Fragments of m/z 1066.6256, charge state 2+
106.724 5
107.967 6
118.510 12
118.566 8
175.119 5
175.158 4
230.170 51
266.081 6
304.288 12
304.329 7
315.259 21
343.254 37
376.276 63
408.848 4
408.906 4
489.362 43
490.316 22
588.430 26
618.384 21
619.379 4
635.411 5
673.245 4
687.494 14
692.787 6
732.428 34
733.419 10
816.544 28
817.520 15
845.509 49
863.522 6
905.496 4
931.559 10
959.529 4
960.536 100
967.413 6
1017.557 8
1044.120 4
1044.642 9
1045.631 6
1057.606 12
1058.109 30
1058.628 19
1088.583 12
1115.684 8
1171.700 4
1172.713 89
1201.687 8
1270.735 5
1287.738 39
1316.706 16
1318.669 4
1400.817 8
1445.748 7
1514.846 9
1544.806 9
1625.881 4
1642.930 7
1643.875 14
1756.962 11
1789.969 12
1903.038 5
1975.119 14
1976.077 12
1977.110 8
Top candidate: (+229.16)-IFQNLDGALDEVVLK(+229.16) (prob. 0.99)
Modifications: a TMT 6/10/11-plex tag on the N-terminus and a TMT 6/10/11-plex tag on K15
Molecular formula: C92[13C]8H164N20[15N]2O28
Calculated monoisotopic mass: 2131.2295 Da
Share of listed intensity explained: 79%
Species: Rattus norvegicus
Neutral mass: 2131.237 Da
Peak labels:
mz,ion
376.276,y1
489.362,y2
588.430,y3
687.494,y4
816.544,y5
931.559,y6
1044.642,y7
1115.684,y8
1172.713,y9
1287.738,y10
1400.817,y11
1514.846,y12
1642.930,y13
1789.969,y14
343.254,b1
490.316,b2
618.384,b3
732.428,b4
845.509,b5
960.536,b6
1017.557,b7
1088.583,b8
1201.687,b9
1316.706,b10
1445.748,b11
1544.806,b12
1643.875,b13
1756.962,b14
1625.881,b13-H2O
315.259,a1
1057.606,precursor-H2O++
1058.109,precursor-NH3++
230.170,intact tag

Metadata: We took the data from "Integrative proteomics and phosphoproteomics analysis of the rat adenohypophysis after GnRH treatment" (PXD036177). The analysed material came from Rattus norvegicus. Experimental condition: material: adenohypophysis; multiplexed conditions: negative control and GnRH (gonadorelin) treated. The protease here was trypsin. Instrument: Q Exactive HF; fragmentation: HCD.